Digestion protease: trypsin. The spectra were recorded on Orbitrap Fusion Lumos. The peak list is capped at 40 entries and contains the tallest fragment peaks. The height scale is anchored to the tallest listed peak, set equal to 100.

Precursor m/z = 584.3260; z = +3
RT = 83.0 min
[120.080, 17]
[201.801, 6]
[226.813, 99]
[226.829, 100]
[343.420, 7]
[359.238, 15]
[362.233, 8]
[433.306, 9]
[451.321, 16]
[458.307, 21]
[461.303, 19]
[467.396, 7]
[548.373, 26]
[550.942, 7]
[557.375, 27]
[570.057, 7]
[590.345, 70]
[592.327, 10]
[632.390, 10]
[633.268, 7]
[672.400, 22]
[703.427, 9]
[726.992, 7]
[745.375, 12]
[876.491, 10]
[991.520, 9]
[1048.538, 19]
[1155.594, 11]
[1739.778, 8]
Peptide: [TMTpro]-GVEIGDGFDVVALR (99%)
Modified residues: a TMTpro tag on the N-terminus
Precursor mass error: -1.4 ppm
Share of listed intensity explained: 43%
Cleavages seen: 10 of 13
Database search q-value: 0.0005
Measured neutral mass: 1749.956 Da
Order not fixed by the main ion series: G7-F8, A12-R14
Peak labels:
120.080,imm. F
359.238,y3
362.233,b1
433.306,a2
458.307,y4
461.303,b2
557.375,y5
590.345,b3
672.400,y6
703.427,b4
876.491,y8
991.520,y9
1048.538,y10